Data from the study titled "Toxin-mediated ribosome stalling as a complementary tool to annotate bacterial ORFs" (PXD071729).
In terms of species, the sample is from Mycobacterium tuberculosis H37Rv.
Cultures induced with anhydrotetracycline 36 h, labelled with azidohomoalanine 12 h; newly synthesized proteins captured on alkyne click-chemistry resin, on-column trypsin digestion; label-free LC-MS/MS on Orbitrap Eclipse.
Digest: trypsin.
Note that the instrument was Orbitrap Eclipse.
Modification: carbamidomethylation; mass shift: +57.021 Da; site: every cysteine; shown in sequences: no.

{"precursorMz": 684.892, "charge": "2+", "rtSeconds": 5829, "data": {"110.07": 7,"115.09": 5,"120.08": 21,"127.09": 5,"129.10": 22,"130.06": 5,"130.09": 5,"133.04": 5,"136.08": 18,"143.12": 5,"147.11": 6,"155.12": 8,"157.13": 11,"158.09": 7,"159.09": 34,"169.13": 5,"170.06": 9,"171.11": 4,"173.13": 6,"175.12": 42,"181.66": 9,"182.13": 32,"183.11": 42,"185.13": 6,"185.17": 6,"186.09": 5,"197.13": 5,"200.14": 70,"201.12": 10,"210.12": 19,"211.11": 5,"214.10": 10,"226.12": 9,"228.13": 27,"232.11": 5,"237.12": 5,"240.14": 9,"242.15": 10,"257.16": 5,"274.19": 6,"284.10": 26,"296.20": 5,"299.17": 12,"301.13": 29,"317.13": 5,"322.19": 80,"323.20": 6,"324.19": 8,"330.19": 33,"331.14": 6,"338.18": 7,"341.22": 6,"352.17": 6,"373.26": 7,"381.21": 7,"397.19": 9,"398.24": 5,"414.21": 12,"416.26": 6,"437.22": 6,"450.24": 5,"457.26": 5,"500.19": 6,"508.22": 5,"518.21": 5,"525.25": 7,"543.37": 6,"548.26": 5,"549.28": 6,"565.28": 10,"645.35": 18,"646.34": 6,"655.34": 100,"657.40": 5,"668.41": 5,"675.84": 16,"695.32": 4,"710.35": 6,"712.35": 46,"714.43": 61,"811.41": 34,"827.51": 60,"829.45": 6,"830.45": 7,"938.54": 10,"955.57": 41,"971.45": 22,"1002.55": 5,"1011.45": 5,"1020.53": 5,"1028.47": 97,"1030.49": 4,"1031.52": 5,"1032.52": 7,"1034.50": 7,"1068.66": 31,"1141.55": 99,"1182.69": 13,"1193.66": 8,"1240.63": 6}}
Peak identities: y1-NH3 at 158.09, imm W at 159.09, y1 at 175.12, y2-NH3 at 257.16, y2 at 274.19, b2-NH3 at 284.10, internal QLG at 299.17, b2 at 301.13, y3 at 373.26, b3-NH3 at 397.19, b3 at 414.21, b4-NH3 at 525.25, y5 at 543.37, y6 at 657.40, y7 at 714.43, y8 at 827.51, y9-NH3 at 938.54, y9 at 955.57, y10 at 1068.66, y11 at 1182.69
Match: WNLQLGNAVVVR
Probability correct: 99%
PTMs: none
Calculated mass: 1367.7674 Da
Share of listed intensity explained: 26%
Backbone bonds with an ion: 10 of 11
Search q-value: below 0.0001
From protein: Aldo-keto reductase Rv2971 (Rv2971, P9WQA5)
Location: 226-237
Neutral mass: 1367.769 Da
Order not fixed by the main ion series: A8-V9
Further peaks fit a co-eluting peptide: QVIGCVFQDFR (2+, m/z 684.84): b2 at 228.13, y2 at 322.19, b3 at 341.22, b4 at 398.24, y3 at 437.22, y4 at 565.28, y5 at 712.35, y6 at 811.41, y7 at 971.45, y8 at 1028.47, y9 at 1141.55